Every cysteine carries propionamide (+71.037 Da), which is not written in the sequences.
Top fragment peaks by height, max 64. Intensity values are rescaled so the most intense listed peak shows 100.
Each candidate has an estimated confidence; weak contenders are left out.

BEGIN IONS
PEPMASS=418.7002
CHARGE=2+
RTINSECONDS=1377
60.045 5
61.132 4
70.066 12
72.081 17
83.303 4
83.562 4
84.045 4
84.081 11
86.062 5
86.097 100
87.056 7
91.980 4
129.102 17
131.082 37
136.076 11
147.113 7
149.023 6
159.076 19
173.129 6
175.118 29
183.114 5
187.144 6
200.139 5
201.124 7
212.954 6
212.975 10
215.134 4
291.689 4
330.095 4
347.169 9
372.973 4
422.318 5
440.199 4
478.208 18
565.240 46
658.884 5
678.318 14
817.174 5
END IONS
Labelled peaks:
86.097  imm(L/I)
565.240  y5
131.082  a2
175.118  y1
159.076  b2
478.208  y4
678.318  y6
347.169  y3
201.124  int(IS)
173.129  int(IS-CO)
60.045  a1
183.114  int(IS-H2O)
Suggested sequence: SAISMGDR (99%)
Mods: none
Error: +0.1 ppm
Cleavages seen: 5 of 7
Source protein: Spermatogenesis-associated protein 20 (SPATA20, A4FV36)
Protein positions: 230-237
Neutral mass: 835.386 Da
Order not shown by the fragments: S1-A2, G6-D7

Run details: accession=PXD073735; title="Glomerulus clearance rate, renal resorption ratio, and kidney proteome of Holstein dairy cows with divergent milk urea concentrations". The sample analysed here came from Bos taurus. The sample: strain: German Holstein; material: kidney cortex and medulla; medium: total mixed ration, 15% crude protein. The proteins underwent trypsin digestion. Instrument used: Q Exactive HF.